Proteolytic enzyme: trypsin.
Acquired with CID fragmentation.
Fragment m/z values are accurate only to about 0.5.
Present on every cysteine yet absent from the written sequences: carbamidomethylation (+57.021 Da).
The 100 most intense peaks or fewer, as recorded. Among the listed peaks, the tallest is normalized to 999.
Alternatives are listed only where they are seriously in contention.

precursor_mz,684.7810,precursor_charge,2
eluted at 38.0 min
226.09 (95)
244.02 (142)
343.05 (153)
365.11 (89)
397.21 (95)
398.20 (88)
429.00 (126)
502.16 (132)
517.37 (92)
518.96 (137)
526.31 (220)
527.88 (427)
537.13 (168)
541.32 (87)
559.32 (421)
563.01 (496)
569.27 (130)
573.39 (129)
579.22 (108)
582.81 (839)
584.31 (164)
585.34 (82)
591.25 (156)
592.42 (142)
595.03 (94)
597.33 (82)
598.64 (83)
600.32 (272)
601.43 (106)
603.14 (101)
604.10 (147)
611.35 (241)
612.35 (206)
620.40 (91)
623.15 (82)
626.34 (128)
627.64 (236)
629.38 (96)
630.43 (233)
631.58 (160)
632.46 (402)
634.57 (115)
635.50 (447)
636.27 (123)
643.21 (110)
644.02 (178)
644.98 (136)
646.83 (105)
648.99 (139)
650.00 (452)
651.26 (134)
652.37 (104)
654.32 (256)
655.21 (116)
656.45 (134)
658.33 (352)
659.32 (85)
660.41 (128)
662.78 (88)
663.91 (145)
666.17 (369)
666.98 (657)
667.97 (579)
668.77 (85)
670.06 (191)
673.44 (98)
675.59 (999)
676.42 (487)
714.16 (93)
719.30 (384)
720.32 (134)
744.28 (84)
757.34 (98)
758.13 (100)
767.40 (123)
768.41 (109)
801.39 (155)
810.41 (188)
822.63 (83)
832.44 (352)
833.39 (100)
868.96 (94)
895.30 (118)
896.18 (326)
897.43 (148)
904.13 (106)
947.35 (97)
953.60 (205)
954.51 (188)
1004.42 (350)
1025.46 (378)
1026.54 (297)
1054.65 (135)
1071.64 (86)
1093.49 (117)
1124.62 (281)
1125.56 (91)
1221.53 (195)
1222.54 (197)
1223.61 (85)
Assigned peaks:
- 502.16: y4
- 559.32: y5 +G
- 719.30: y6 +C
- 832.44: y7 +L
- 947.35: y8 +D
- 1004.42: y9 +G
- 582.81: y10(2+) +C
- 1221.53: y11 +G
- 611.35: y11(2+)
- 365.11: b3 +FGC
- 537.13: b5 +GD
- 810.41: b7 +LC
- 1093.49: b10 +GPE
- 1222.54: b11 +E
- 675.59: parent-H2O(2+)
- 720.32: y6 iso1
- 833.39: y7 iso1
- 1223.61: b11 iso1
ID: FGCGDLCGPEEK
Conf.: confident
Modifications: only the fixed ones
Molecular formula: C56H85N15O21S2
Precursor mass error: -0.8 ppm
Explained intensity: 26%
Cleavages seen: 10 of 11
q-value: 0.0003
Observed mass: 1367.547 Da
Residues the ladder does not order: P9-E10